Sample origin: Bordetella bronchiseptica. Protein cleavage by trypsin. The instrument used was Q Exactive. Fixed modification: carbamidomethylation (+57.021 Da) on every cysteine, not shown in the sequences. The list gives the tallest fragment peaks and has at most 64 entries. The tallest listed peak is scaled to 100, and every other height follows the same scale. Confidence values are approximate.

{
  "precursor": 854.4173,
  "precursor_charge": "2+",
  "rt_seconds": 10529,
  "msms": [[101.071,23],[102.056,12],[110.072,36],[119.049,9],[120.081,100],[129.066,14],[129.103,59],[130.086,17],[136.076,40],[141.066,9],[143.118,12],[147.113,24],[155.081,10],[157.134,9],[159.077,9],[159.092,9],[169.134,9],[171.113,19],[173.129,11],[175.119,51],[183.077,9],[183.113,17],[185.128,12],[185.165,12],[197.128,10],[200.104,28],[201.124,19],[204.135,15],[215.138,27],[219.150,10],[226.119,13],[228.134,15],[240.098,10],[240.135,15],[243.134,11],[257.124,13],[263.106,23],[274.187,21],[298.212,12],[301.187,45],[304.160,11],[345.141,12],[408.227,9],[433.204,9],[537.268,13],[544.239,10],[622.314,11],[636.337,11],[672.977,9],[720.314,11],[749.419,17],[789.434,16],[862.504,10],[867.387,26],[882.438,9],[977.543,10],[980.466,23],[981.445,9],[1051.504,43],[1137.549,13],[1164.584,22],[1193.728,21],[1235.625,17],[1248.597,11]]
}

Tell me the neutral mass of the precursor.
1706.820 Da, where the mass equals 2 times (m/z − 1.00728).

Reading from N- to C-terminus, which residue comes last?
The residue is arginine (R).

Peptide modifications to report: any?
No, nothing to report.

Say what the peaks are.
y1 +R = 175.12, y2 +E = 304.16, y3 +E = 433.20, y6 +TAD = 720.31, y7 +F = 867.39, y8 +L = 980.47, y9 +A = 1051.50, y10 +I = 1164.58, y11 +A = 1235.63, b2 +AG = 129.07, b3 +A = 200.10, b7 = 544.24, a2 = 101.07, internal IAL = 298.21, internal ASGE = 345.14, immonium E = 102.06, immonium F = 120.08

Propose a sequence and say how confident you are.
AGASGEAIALFTADEER
Confidence: 0.99